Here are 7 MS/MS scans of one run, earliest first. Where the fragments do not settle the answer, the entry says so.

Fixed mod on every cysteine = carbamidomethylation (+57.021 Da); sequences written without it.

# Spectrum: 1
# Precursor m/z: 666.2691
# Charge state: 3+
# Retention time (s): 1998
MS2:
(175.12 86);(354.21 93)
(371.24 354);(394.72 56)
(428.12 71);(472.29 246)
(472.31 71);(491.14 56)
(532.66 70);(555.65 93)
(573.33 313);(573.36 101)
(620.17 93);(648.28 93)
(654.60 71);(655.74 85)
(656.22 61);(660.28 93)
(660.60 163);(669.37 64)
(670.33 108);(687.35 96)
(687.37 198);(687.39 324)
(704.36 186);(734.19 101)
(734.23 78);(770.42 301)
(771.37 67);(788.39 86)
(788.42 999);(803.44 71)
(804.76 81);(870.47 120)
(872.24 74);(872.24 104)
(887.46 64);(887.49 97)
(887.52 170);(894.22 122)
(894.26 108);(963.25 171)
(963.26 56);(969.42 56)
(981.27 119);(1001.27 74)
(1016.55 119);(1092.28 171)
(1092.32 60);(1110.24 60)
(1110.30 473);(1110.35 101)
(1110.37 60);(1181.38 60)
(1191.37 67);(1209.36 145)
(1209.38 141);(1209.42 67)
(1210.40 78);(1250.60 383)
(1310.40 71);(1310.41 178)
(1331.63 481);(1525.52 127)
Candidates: unidentified
Measured neutral mass: 1995.785 Da

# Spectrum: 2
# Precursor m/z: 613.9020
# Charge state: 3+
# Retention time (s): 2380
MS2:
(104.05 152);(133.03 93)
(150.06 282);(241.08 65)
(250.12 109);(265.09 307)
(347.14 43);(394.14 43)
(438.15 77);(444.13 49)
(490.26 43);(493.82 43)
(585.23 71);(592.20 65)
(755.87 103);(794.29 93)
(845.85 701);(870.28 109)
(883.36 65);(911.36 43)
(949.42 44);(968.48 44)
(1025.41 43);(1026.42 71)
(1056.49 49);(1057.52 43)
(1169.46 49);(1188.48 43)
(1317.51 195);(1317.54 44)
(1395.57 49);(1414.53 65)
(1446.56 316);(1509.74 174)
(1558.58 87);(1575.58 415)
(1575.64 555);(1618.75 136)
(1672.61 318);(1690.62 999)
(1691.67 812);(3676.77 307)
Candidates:
1) NYCLNRHDDEEEDM - 90%
Modified residues: only the fixed ones
Theoretical neutral mass: 1838.6836 Da
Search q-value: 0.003
Measured neutral mass: 1838.684 Da
Ions assigned:
150.06,y1+
265.09,y2+
438.15,b3+
1188.48,b9+
1317.54,b10+
1446.56,b11+
1575.64,b12+
1690.62,b13+
1558.58,b12-NH3+
1672.61,b13-H2O+
250.12,a2+
104.05,Imm-M

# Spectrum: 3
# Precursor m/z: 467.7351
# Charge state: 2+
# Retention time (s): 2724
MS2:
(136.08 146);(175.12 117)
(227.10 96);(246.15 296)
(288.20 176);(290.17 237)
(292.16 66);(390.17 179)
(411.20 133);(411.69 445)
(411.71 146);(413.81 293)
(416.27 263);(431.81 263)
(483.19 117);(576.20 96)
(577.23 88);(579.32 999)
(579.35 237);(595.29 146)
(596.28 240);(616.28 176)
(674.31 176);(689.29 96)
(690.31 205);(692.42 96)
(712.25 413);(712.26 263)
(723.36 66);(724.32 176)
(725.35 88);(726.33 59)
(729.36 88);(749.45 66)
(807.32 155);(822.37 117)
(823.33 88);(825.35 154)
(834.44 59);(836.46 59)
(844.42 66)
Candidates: unidentified
Measured neutral mass: 933.456 Da

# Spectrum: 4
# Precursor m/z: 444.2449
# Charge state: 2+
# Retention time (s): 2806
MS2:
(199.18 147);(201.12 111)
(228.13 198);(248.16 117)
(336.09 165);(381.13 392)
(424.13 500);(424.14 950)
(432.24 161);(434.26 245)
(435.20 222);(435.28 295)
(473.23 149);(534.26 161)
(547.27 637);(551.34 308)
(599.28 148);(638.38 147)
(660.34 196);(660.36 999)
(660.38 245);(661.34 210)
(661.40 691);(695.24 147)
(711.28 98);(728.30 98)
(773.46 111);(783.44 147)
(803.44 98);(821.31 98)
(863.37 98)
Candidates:
1) NLIDGVEK - 85%
Modified residues: none
Theoretical neutral mass: 886.4760 Da
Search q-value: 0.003
Source protein: Uncharacterized protein (D915_005536, A0A4E0R575)
Organism: Fasciola hepatica
Measured neutral mass: 886.475 Da
Ions assigned:
432.24,y4+
547.27,y5+
660.36,y6+
773.46,y7+
228.13,b2+

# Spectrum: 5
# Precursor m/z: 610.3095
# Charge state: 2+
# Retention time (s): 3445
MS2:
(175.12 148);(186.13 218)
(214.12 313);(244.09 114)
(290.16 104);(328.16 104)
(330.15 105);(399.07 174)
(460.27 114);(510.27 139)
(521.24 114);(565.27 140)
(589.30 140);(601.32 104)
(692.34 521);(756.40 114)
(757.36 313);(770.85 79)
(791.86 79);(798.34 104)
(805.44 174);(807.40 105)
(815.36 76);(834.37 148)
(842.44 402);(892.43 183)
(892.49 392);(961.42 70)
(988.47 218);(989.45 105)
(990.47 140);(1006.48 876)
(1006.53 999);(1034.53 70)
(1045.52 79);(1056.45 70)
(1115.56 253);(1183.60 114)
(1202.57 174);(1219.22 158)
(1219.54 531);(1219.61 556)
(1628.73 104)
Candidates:
1) NVNSLTMAVDR - 55%
Measured neutral mass: 1218.604 Da
Ions assigned:
175.12,y1+
692.34,y6+
805.44,y7+
1006.48,y9+
214.12,b2+
328.16,b3+
1045.52,b10+
988.47,y9-H2O+
989.45,y9-NH3+
510.27,b5-H2O+
186.13,a2+
1219.61,p+

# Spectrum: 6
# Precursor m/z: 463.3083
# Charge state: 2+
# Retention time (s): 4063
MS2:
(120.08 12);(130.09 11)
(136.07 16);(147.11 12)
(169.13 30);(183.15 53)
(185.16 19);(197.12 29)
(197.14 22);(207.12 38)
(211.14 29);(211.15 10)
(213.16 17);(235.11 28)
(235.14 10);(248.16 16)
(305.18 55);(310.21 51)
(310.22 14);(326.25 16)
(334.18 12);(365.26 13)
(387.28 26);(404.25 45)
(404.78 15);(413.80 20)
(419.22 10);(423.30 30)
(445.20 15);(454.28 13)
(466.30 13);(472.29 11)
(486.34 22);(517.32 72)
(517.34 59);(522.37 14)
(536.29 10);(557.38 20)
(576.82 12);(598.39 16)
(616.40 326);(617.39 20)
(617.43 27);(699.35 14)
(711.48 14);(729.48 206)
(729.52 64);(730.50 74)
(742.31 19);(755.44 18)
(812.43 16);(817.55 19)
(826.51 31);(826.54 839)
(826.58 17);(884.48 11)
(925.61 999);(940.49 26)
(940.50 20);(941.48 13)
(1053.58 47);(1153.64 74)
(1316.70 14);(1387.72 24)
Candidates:
1) VPIVLVGTK - 98%
Modified residues: none
Theoretical neutral mass: 924.6008 Da
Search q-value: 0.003
Source protein: Rho GTP binding protein RhoG (D915_007859, A0A4E0R1X0)
Organism: Fasciola hepatica
Measured neutral mass: 924.602 Da
Ions assigned:
147.11,y1+
248.16,y2+
305.18,y3+
404.25,y4+
616.40,y6+
729.48,y7+
826.54,y8+
197.12,b2+
310.21,b3+
522.37,b5+
130.09,y1-NH3+
598.39,y6-H2O+
711.48,y7-H2O+
169.13,a2+
925.61,p+
185.16,int IV-CO
213.16,int IV
326.25,int IVL
423.30,int PIVL
Probable second peptide in the scan: AYVLGALYM[Oxidation]NKK/3 at m/z 462.92, with b3+ 334.18, y4+ 536.29, y6+ 812.43, y8+ 940.49, y9+ 1053.58

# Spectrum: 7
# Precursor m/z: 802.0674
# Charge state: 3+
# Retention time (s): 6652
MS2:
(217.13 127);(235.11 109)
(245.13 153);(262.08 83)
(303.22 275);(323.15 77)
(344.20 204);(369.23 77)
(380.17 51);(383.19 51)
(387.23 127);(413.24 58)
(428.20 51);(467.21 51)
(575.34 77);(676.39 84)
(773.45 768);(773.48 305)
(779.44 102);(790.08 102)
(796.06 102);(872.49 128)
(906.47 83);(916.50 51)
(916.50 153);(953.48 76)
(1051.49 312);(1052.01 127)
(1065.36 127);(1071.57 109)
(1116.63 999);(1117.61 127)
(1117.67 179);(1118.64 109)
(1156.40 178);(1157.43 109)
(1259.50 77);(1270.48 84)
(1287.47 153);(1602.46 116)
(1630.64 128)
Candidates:
1) DFGSSVTHTENSLIHFTLDKR - 60%
Measured neutral mass: 2403.180 Da
Ions assigned:
303.22,y2+
779.44,y6+
916.50,y7+
906.47,y15++
1051.49,b19++
235.11,a2+
796.06,p-H2O+++

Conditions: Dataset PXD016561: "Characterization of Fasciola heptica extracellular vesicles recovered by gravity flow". Material from Fasciola hepatica was analysed. The study characterises the protein cargo of extracellular vesicles released in vitro by adult Fasciola hepatica and isolated by a gravity flow dialysis method, comparing it with vesicles from differential centrifugation, and tests their immunomodulatory effects on murine dendritic cells. The deposited data are a shotgun proteomics identification of the gravity-flow vesicles. Sample conditions: material: extracellular vesicles from excretory-secretory products; time: adult stage, 5 h culture; extract: gravity flow dialysis isolation. The peptides result from digestion with trypsin.